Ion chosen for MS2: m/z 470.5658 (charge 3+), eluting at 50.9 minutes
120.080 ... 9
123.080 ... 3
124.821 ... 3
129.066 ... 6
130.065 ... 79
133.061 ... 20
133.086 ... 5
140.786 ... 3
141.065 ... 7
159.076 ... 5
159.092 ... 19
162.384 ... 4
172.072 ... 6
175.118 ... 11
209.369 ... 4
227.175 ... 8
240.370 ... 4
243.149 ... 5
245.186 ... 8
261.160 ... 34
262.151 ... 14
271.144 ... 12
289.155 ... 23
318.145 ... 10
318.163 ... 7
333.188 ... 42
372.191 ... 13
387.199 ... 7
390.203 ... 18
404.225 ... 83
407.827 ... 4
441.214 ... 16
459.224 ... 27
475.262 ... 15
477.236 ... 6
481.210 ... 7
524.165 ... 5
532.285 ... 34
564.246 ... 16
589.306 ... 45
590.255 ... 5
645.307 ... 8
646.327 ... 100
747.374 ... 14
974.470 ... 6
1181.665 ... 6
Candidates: {"[Acetyl]-VFTSWTGGGAAASR": 0.85, "anything else": 0.15}
Error: +1.4 ppm | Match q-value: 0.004 | Protein's organism: Achromobacter lyticus | Residues the ladder does not order: V1-F2
Peak labels: y8 = 646.327, y4 = 404.225, y7 = 589.306, y3 = 333.188, a2 = 261.160, y6 = 532.285, b4-H2O = 459.224, b2 = 289.155, imm W = 159.092, b3 = 390.203, y5 = 475.262, y2 = 262.151, y9 = 747.374, b3-H2O = 372.191, b2-H2O = 271.144, y1 = 175.118, imm F = 120.080, b5-H2O = 645.307, int(TG-H2O) = 141.065, y4-NH3 = 387.199, int(GGG) = 172.072, b4 = 477.236, int(GA) = 129.066, int(TG) = 159.076

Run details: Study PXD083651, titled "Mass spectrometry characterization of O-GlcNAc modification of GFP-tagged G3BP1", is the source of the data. Organisms in this study: Homo sapiens and Rattus norvegicus. Protease for the digest: trypsin. Recorded with HCD fragmentation (instrument: Orbitrap Fusion Lumos).